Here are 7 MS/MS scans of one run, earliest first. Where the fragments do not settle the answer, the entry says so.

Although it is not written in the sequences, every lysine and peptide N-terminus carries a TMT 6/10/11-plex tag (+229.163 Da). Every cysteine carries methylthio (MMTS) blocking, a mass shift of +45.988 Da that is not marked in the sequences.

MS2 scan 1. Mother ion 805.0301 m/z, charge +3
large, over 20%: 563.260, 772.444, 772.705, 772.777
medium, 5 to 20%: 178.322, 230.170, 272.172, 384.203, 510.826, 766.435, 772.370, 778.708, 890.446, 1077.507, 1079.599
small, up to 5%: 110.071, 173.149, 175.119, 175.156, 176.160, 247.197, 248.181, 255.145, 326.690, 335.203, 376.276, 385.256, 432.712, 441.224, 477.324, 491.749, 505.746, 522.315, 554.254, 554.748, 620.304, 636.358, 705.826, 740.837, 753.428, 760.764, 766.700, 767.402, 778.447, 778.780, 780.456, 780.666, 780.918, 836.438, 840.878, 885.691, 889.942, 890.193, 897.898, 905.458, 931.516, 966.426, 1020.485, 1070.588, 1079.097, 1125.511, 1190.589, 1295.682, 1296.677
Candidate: REHDNEDLGDS[Phospho]AENHLPR (99%)
Organism: Mus musculus
Stretches of unproven order: R1-H3, L8-D10, A12-E13
Fragment assignments:
110.071	H immonium
175.119	y1
230.170	intact tag
255.145	y2-NH3
272.172	y2
326.690	b3²⁺
384.203	b4²⁺
385.256	y3
432.712	b5-NH3²⁺
441.224	b5²⁺
505.746	b6²⁺
522.315	y4
554.254	b7-H2O²⁺
554.748	b7-NH3²⁺
563.260	b7²⁺
636.358	y5
705.826	b10²⁺
767.402	b4
772.370	precursor-H3PO4³⁺
836.438	y7
905.458	y8-H3PO4
1020.485	y9-H3PO4
1077.507	y10-H3PO4
1125.511	b7
1190.589	y11-H3PO4

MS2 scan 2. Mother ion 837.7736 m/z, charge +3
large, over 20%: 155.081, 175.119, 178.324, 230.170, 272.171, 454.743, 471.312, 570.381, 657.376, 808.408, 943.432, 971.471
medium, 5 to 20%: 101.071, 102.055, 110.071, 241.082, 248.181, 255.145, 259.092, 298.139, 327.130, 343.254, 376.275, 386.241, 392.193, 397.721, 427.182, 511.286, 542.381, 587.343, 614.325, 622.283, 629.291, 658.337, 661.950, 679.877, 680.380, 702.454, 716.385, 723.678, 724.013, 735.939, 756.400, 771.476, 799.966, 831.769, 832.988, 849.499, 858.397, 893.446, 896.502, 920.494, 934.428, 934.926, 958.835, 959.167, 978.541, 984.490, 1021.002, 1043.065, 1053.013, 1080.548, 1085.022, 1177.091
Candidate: LQVPGGDS[Dehydrated]DEETKTPSASPR (30%); else LQVPGGDSD[Dehydrated]EETKTPSASPR (5%); else another sequence or form (65%)
Fragment assignments (best match):
101.071	Q immonium
102.055	E immonium
175.119	y1
230.170	intact tag
255.145	y2-NH3
272.171	y2
327.130	PGGD internal
343.254	b1
471.312	b2
542.381	a3
570.381	b3
587.343	y9²⁺
614.325	y6
716.385	y11²⁺
808.408	y13²⁺
831.769	precursor-H2O³⁺
896.502	b7
971.471	y17²⁺
1021.002	y18²⁺
1080.548	b9

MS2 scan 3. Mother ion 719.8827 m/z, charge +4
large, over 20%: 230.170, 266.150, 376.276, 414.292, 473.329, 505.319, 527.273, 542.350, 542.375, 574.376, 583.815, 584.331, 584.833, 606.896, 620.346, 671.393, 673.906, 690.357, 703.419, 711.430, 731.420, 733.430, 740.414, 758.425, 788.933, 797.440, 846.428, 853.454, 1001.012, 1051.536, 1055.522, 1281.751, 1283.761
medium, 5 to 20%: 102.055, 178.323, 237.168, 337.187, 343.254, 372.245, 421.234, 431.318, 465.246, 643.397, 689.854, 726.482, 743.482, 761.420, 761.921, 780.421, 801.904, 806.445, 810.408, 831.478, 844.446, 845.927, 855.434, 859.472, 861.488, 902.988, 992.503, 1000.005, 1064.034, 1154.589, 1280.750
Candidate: S[Phospho]KSPDLPN[Deamidated]ATSAPPAAQETPK as its M+1 isotope (55%); else SKS[Phospho]PDLPNATSAPPAAQETPK as its M+2 isotope (30%); else another sequence or form (15%)
Organism: Mus musculus
Fragment assignments (best match):
102.055	E immonium
230.170	intact tag
237.168	y2²⁺
266.150	APP internal
337.187	APPA internal
372.245	b3-H3PO4²⁺
376.276	y1
421.234	b3²⁺
465.246	PPAAQ internal
473.329	y2
527.273	b5²⁺
542.350	KSP internal
574.376	y3
583.815	b6²⁺
584.331	y9²⁺
584.833	y9²⁺+i
689.854	b8²⁺
690.357	b8²⁺+i
703.419	y4
743.482	b3-H3PO4
810.408	b11-H2O²⁺
831.478	y5
845.927	b12-H2O²⁺
846.428	b12-H2O²⁺+i
902.988	b14-H3PO4²⁺

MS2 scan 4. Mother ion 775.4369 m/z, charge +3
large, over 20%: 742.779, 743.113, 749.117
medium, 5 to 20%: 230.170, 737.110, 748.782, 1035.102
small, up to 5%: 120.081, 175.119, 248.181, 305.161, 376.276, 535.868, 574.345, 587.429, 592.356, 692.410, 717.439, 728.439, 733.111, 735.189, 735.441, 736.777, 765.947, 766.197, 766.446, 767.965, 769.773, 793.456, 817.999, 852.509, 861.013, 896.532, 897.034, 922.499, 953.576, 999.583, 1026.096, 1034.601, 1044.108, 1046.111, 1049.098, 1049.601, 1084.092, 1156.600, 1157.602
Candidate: KKGS[Phospho]SFQ[Deamidated]TVSALFR (85%); else another sequence or form (15%)
Stretches of unproven order: K2-S4, S5-F6, V9-F13
Fragment assignments:
120.081	F immonium
175.119	y1
230.170	intact tag
305.161	y2-NH3
535.868	b4-H3PO4²⁺
587.429	b1
692.410	y6
717.439	b7-H3PO4²⁺
742.779	precursor-H3PO4³⁺
767.965	b8-H3PO4²⁺
793.456	y7
861.013	b10-H3PO4²⁺
896.532	b11-H3PO4²⁺
897.034	b11-H3PO4²⁺+i
922.499	y8
1156.600	y10
1157.602	y10+i

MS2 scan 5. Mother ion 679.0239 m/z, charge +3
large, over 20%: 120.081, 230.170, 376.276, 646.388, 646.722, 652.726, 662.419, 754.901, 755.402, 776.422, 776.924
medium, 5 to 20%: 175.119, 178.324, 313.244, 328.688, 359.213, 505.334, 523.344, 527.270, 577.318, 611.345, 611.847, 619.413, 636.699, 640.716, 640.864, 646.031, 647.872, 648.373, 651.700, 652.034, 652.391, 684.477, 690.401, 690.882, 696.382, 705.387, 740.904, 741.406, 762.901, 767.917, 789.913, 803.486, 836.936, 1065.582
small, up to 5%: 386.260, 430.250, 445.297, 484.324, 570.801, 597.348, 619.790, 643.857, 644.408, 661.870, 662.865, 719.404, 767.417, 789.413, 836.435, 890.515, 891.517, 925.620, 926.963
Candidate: EAFLLFDRTGECK as its M+2 isotope (99%)
Organism: Mus musculus
Stretches of unproven order: F6-D7, G10-E11
Fragment assignments:
120.081	F immonium
230.170	intact tag
359.213	b1
376.276	y1
430.250	b2
577.318	b3
611.345	b8²⁺
611.847	b8²⁺+i
661.870	b9²⁺
690.401	b4
754.901	b11²⁺
755.402	b11²⁺+i
803.486	b5
1065.582	b7

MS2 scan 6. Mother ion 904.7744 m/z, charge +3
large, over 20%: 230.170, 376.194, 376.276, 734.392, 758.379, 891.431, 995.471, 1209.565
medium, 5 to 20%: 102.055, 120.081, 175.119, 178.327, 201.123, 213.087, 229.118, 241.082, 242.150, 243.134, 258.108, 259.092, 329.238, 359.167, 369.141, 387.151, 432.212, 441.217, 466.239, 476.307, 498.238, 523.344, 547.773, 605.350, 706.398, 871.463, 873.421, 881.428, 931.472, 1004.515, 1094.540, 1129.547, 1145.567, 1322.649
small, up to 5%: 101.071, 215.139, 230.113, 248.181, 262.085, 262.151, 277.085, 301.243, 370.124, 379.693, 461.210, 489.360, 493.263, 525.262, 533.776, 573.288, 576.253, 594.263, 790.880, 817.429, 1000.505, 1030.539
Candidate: VFEEM[Oxidation]NVDLQEELPSLW[Dioxidation]NSR (90%)
Organism: Mus musculus
Stretches of unproven order: Q10-E12, P14-L16
Fragment assignments:
101.071	Q immonium
102.055	E immonium
120.081	F immonium
175.119	y1
201.123	SL internal
215.139	EL-CO internal
229.118	DL internal
230.113	QE-CO internal
230.170	intact tag
241.082	EE-H2O internal
242.150	LQ internal
243.134	EL internal
258.108	QE internal
259.092	EE internal
262.085	M[Oxidation]N internal
262.151	y2
277.085	EM[Oxidation] internal
301.243	a1
329.238	b1
359.167	y3-NH3
369.141	QEE-H2O internal
376.194	y3
387.151	QEE internal
476.307	b2
576.253	y4-H2O
594.263	y4
605.350	b3
706.398	a4
734.392	b4
817.429	b5-CH4SO
873.421	y7-H2O
881.428	b5
891.431	y7
931.472	b6-CH4SO
995.471	b6
1004.515	y8
1030.539	b7-CH4SO
1094.540	b7
1145.567	b8-CH4SO
1209.565	b8
1322.649	b9

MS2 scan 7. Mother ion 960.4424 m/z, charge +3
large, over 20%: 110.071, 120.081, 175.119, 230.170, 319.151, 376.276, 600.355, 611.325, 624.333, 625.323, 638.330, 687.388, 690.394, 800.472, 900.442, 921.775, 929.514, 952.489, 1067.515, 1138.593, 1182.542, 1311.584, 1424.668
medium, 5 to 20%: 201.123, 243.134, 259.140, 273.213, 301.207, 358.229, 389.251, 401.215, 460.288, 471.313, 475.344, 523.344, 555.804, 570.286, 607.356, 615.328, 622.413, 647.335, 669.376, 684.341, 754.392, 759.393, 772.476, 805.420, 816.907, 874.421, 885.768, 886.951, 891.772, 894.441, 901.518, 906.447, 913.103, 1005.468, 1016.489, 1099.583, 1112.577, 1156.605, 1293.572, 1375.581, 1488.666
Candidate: AGLQ[Deamidated]S[Phospho]LETSGHLEDDFDM[Oxidation]FALTR (90%)
Organism: Mus musculus
Stretches of unproven order: S5-H11, E13-D15, F16-D17, L21-T22
Fragment assignments:
110.071	H immonium
120.081	F immonium
175.119	y1
230.170	intact tag
259.140	y2-NH3
273.213	a1
301.207	b1
358.229	b2
389.251	y3
460.288	y4
471.313	b3
600.355	b4
607.356	y5
647.335	b11-H3PO4²⁺
669.376	b5-H3PO4
690.394	y6-CH4SO
754.392	y6
805.420	y7-CH4SO
952.489	y8-CH4SO
1016.489	y8
1067.515	y9-CH4SO
1099.583	b9-H3PO4
1156.605	b10-H3PO4
1182.542	y10-CH4SO
1293.572	b21-H2O²⁺
1311.584	y11-CH4SO
1375.581	y11
1424.668	y12-CH4SO
1488.666	y12

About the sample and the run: The sample was obtained from Mus musculus. Experimental condition: strain: C57BL/6J; material: quadriceps muscle; extract: TiO2 phosphopeptide enrichment (acetyl-lysine flow-through); sex: male; mixed groups: young, aged, aged + Corylin, pooled reference. The digest was prepared with trypsin. MS/MS acquired on Orbitrap Fusion Lumos.